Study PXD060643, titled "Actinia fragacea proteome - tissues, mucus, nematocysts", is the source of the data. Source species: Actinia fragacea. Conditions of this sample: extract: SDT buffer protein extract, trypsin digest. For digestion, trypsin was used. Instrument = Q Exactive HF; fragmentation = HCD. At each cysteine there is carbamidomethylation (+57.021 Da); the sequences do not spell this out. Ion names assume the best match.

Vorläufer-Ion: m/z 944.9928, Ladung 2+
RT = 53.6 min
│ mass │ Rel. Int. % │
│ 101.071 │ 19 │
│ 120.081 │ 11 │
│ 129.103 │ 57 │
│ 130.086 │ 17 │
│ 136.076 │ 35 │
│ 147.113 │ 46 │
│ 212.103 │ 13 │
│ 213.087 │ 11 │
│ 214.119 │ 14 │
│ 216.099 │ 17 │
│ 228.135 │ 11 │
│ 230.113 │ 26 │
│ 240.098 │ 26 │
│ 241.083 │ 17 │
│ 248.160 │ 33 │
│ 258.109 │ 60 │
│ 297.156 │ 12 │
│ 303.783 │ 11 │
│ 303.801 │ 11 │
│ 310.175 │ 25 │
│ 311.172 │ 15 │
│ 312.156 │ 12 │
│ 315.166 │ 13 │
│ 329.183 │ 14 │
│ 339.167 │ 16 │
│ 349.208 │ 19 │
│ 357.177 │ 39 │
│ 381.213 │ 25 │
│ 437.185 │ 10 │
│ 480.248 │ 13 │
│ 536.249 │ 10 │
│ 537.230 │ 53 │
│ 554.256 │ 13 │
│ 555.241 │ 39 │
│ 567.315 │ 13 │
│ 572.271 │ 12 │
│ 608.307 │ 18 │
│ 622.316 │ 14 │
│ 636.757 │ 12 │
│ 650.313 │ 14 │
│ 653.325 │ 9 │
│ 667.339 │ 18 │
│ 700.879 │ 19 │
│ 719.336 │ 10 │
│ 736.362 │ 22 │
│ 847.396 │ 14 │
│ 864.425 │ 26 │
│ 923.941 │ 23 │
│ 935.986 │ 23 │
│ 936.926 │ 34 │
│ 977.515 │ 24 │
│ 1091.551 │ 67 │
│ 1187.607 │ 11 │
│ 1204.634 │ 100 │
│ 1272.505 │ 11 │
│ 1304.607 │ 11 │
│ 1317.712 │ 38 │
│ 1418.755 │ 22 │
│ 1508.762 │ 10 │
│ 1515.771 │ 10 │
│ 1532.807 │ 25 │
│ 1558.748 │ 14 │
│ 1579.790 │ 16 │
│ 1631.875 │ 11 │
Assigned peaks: {"y(1) +K": 147.113, "y(2) +T": 248.160, "y(3) +T": 349.208, "y(4) +M": 480.248, "y(5) +Q": 608.307, "y(6) +Q": 736.362, "y(7) +Q": 864.425, "y(8) +L": 977.515, "y(9) +N": 1091.551, "y(10) +I": 1204.634, "y(11) +I": 1317.712, "y(12) +T": 1418.755, "y(13) +N": 1532.807, "y(14) +V": 1631.875, "b(2) +QE": 258.109, "b(3) +V": 357.177, "b(5) +NT": 572.271, "y(1)-H2O": 129.103, "y(1)-NH3": 130.086, "y(6)-NH3": 719.336, "y(7)-NH3": 847.396, "y(10)-NH3": 1187.607, "y(12)-H2O²⁺": 700.879, "y(13)-NH3": 1515.771, "b(2)-H2O": 240.098, "b(2)-NH3": 241.083, "b(3)-H2O": 339.167, "b(5)-H2O": 554.256, "b(5)-NH3": 555.241, "b(6)-H2O": 667.339, "a(1)": 101.071, "a(2)": 230.113, "a(3)": 329.183, "prec-H2O²⁺": 935.986, "int VN": 214.119, "int NT": 216.099, "int IN": 228.135, "int VNT-H2O": 297.156, "int VNT": 315.166}
Top hit: QEVNTIINLQQQMTTK
Certainty: 99%
Next best: nothing close
Molecular formula: C79H137N23O28S
Calculated monoisotopic mass: 1887.9724 Da
Error: -0.7 ppm
Intensity explained: 70%
From protein: Protein ERGIC-53-like (LOC116302416, A0A6P8ILB3)